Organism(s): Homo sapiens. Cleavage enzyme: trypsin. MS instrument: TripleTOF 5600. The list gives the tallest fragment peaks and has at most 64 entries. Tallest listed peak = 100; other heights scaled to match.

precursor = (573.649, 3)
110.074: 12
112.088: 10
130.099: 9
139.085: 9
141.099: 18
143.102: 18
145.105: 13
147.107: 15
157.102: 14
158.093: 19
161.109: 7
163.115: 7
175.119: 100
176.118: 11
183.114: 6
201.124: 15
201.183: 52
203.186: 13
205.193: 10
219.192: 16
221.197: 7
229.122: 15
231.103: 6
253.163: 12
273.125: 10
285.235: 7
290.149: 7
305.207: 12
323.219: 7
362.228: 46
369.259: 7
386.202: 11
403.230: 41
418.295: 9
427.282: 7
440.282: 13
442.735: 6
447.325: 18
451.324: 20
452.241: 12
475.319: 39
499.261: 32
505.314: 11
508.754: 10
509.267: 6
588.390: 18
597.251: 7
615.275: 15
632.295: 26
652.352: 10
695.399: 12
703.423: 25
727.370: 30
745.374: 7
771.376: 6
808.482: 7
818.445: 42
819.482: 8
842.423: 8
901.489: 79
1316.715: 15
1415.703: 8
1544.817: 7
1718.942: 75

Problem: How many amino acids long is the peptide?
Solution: A total of 12 residues.

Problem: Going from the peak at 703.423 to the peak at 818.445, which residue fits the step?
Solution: Observed difference: 115.022. Matching residue: aspartate (D). Residue mass: 115.027.

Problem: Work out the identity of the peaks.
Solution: 158.093 -> y(1)-NH3+; 175.119 -> y(1)+; 273.125 -> y(2)-NH3+; 290.149 -> y(2)+; 362.228 -> b(1)+; 386.202 -> y(3)-NH3+; 403.230 -> y(3)+; 442.735 -> y(7)-NH3++; 447.325 -> a(2)+; 475.319 -> b(2)+; 499.261 -> DLRN internal; 508.754 -> y(8)++; 615.275 -> y(5)-NH3+; 632.295 -> y(5)+; 703.423 -> b(4)+; 771.376 -> y(6)-NH3+; 818.445 -> b(5)+; 901.489 -> y(7)+; 1316.715 -> b(9)+; 1544.817 -> b(11)+; 1718.942 -> p+

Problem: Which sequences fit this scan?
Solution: [iTRAQ8plex]-GLLDDLRNDLDR 0.99